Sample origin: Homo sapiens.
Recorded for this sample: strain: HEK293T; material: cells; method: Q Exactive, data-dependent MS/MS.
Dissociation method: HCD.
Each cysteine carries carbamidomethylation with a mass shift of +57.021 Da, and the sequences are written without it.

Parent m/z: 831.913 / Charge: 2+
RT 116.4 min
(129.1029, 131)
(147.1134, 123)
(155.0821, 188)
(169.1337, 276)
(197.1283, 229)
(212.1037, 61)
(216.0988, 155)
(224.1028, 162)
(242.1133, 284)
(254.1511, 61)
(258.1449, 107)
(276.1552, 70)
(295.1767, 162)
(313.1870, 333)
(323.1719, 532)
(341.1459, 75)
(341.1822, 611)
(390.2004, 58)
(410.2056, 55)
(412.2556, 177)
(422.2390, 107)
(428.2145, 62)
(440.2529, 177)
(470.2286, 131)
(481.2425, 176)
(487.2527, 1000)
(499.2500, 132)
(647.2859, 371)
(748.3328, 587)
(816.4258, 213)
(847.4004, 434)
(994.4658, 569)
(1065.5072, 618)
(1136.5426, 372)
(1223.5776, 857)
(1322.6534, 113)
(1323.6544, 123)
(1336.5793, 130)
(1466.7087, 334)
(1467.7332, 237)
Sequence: VPGSVSAAFVTCPNEK (confident, 99%)
Modifications: only the fixed ones | Elemental formula: C72H115N19O24S | Calculated mass: 1661.8083 Da | Explained intensity: 91% | Bonds covered: 14 of 15 | From protein: Protein CutA (CUTA, O60888) | Location: 64-79 | Organism: Homo sapiens | Observed mass: 1661.811 Da
Explained peaks: 129.10 -> y1-18, 147.11 -> y1, 155.08 -> int PG, 169.13 -> a2, 197.13 -> b2, 212.10 -> int PN, 224.10 -> int PGS-18, 242.11 -> int PGS, 254.15 -> b3, 258.14 -> y2-18, 276.16 -> y2, 313.19 -> a4, 323.17 -> b4-18, 341.15 -> int PNE, 341.18 -> b4, 390.20 -> y3, 412.26 -> a5, 422.24 -> b5-18, 428.21 -> int PGSVS, 440.25 -> b5, 470.23 -> y4-17, 487.25 -> y4, 499.25 -> int PGSVSA, 647.29 -> y5, 748.33 -> y6, 816.43 -> b9, 847.40 -> y7, 994.47 -> y8, 1065.51 -> y9, 1136.54 -> y10, 1223.58 -> y11, 1322.65 -> y12, 1323.65 -> y12 iso1, 1466.71 -> y14